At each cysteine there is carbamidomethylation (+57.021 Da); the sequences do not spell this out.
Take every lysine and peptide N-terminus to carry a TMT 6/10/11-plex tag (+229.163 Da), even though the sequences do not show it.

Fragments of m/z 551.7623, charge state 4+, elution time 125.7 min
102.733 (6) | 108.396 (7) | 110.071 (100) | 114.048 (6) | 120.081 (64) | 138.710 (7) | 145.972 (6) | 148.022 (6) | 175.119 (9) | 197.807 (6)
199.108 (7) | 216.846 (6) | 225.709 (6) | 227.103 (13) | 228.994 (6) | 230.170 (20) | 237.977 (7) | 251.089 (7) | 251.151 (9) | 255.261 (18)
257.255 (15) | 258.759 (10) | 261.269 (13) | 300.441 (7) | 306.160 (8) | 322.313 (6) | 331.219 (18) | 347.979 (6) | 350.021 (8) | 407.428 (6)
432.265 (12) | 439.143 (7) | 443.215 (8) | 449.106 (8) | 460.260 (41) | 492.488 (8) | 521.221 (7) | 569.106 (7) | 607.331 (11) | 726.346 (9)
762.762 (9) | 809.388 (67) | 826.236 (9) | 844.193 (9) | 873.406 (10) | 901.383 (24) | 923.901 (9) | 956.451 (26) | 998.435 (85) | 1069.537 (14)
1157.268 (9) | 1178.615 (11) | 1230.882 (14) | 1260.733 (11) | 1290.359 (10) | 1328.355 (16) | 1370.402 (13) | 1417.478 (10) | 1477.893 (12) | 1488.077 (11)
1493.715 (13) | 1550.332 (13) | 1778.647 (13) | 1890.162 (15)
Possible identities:
  TEFSDFLHPEEAEHMR (confident)
Modified residues: only the fixed ones | Molecular formula: C94[13C]4H143N24[15N]O31S | Theoretical neutral mass: 2203.0207 Da | Precursor error: -0.3 ppm | Explained intensity: 56% | Bond coverage: 11 of 15 | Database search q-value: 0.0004 | Residues the ladder does not order: S4-D5, E10-E13
Peak identities: 110.071: H immonium, 120.081: F immonium, 175.119: y1, 199.108: internal-PE-CO, 227.103: internal-PE, 230.170: intact tag, 251.151: internal-LH, 306.160: y2, 331.219: b1, 432.265: a2, 443.215: y3, 460.260: b2, 607.331: b3, 809.388: b5, 901.383: y7, 956.451: b6, 998.435: y8, 1069.537: b7

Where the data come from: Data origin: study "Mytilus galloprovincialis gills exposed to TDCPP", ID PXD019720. This one is from Mytilus galloprovincialis. Sample conditions: run type: fraction series; material: gills; mixed conditions: control, solvent control (acetone) and TDCPP 10 µg/L at 7 and 28 days; extract: high pH reversed-phase peptide fraction; fraction: fraction 3. Peptides were produced with trypsin as the protease. What were the spectra measured on? LTQ Orbitrap Elite.